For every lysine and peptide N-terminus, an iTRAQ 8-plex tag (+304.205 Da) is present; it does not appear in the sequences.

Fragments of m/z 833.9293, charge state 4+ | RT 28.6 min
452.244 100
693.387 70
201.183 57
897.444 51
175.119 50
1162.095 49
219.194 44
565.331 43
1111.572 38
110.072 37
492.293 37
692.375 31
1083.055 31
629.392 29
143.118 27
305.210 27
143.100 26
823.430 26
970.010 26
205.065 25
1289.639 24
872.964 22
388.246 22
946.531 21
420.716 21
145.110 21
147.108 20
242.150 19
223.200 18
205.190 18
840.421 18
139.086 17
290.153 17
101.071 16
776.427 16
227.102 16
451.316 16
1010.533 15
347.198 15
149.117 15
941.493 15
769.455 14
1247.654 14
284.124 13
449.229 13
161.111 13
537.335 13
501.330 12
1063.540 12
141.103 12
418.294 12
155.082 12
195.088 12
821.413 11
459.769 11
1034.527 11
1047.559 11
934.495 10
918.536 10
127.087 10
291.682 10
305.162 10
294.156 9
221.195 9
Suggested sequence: M[Oxidation]LQM[Oxidation]GITGPEGHVLSRPEELEAEAVFR
Conf.: 0.99
Alternative assignments: nothing close
Mass error: +1.0 ppm | Share of listed intensity explained: 68% | Bond coverage: 20 of 26 | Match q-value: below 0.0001 | Source protein: Dihydropyrimidinase like 3 (A0A3Q1GHY4) | Species: Acanthochromis polyacanthus | Observed mass: 3331.688 Da
Annotated peaks: 175.119 (y1+ +R), 492.293 (y4+ +AVF), 692.375 (y6+ +AE), 821.413 (y7+ +E), 934.495 (y8+ +L), 1063.540 (y9+ +E), 1289.639 (y11+ +PE), 823.430 (y14++ +LSR), 872.964 (y15++ +V), 941.493 (y16++ +H), 970.010 (y17++ +G), 1034.527 (y18++ +E), 1083.055 (y19++ +P), 1162.095 (y21++ +TG), 452.244 (b1+ +M[Oxidation]), 565.331 (b2+ +L), 693.387 (b3+ +Q), 840.421 (b4+ +M[Oxidation]), 897.444 (b5+ +G), 1010.533 (b6+ +I), 1111.572 (b7+ +T), 305.162 (y2-NH3+), 501.330 (b2-CH4SO+), 629.392 (b3-CH4SO+), 776.427 (b4-CH4SO+), 946.531 (b6-CH4SO+), 1247.654 (b9-H2O+), 537.335 (a2+), 127.087 (internal-GP-CO), 155.082 (internal-GP), 195.088 (internal-GH), 205.065 (internal-M[Oxidation]G), 227.102 (internal-PE), 242.150 (internal-LQ), 284.124 (internal-GPE), 294.156 (internal-GHV), 101.071 (immonium Q), 110.072 (immonium H), 305.210 (whole tag)

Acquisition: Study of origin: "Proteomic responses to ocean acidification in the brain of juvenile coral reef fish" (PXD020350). Biological source: Acanthochromis polyacanthus. Proteins were subjected to digestion with trypsin. MS instrument: Q Exactive HF.